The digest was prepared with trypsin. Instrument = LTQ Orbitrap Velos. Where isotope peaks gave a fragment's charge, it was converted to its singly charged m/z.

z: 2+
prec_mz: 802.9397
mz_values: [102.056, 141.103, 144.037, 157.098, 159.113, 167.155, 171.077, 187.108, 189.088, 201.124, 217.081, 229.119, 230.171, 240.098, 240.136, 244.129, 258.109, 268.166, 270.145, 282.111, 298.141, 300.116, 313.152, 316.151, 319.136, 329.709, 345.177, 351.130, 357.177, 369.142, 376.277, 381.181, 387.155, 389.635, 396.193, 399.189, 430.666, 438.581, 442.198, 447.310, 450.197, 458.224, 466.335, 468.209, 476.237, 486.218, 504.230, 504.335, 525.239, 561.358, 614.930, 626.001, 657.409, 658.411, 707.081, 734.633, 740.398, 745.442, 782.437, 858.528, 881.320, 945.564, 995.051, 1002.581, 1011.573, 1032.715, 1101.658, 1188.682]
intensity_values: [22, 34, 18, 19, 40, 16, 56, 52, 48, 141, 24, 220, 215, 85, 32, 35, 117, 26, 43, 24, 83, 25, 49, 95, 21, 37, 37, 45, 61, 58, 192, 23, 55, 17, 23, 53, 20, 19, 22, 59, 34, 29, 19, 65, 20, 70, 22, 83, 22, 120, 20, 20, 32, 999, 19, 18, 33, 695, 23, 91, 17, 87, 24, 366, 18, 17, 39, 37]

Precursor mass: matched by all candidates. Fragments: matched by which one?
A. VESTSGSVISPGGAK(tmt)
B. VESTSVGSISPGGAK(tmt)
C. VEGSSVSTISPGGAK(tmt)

Option B. Looking at matched b and y ions, we get 12 for A, 14 for B and 8 for C.

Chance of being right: 99%
Ion assignments: y(1)+ at 376.277, y(2)+ at 447.310, y(3)+ at 504.335, y(4)+ at 561.358, y(5)+ at 658.411, y(6)+ at 745.442, y(7)+ at 858.528, y(8)+ at 945.564, y(9)+ at 1002.581, y(10)+ at 1101.658, y(11)+ at 1188.682, b(2)+ at 229.119, b(3)+ at 316.151, b(5)+ at 504.230, b(3)-H2O+ at 298.141, b(4)-H2O+ at 399.189, b(5)-H2O+ at 486.218, a(2)+ at 201.124, a(5)+ at 476.237, internal VG at 157.098, internal SV-CO at 159.113, internal ST-H2O at 171.077, internal SV at 187.108, internal ST at 189.088, internal ES at 217.081, internal SVG at 244.129, internal TSVG at 345.177, imm. E at 102.056, cleaved tag at 230.171